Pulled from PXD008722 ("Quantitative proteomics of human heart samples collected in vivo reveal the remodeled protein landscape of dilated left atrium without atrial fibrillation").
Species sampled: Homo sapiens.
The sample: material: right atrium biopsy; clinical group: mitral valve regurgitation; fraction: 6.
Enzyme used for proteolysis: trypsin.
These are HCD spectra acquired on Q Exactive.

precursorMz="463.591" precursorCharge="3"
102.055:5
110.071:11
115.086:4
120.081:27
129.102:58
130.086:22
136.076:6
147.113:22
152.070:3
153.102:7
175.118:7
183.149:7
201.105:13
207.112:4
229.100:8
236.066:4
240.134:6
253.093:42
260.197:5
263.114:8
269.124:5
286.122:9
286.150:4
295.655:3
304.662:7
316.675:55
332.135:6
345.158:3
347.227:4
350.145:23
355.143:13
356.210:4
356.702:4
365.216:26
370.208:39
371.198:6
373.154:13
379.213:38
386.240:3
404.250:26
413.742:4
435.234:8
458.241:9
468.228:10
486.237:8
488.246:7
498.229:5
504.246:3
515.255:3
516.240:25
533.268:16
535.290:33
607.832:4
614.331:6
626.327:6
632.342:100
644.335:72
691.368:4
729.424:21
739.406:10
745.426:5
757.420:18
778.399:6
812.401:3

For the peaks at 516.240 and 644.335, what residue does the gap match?
Observed difference: 128.095. Matching residue: lysine (K). Residue mass: 128.095.

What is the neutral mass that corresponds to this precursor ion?
1387.751 Da, i.e. (m/z − 1.00728) × 3.

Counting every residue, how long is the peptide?
The peptide has 12 residues.

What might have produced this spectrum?
#1 ERTEKLPMGSIK, near certain, 99%

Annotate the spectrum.
a1 102.055
y1-H2O 129.102
y1-NH3 130.086
y1 147.113
internal PM-CO 201.105
internal PM 229.100
y2 260.197
b2-NH3 269.124
internal PMG 286.122
b2 286.150
y6^2 316.675
y3 347.227
b6-H2O^2 370.208
internal PMGS 373.154
b6^2 379.213
y4-H2O 386.240
y4 404.250
internal PMGSI 486.237
a4 488.246
b4-H2O 498.229
b4 516.240
y5 535.290
y6-H2O 614.331
b5-H2O 626.327
y6 632.342
b5 644.335
a6 729.424
b6-H2O 739.406
y7 745.426
b6 757.420

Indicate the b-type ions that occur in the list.
b2, b4, b5 and b6.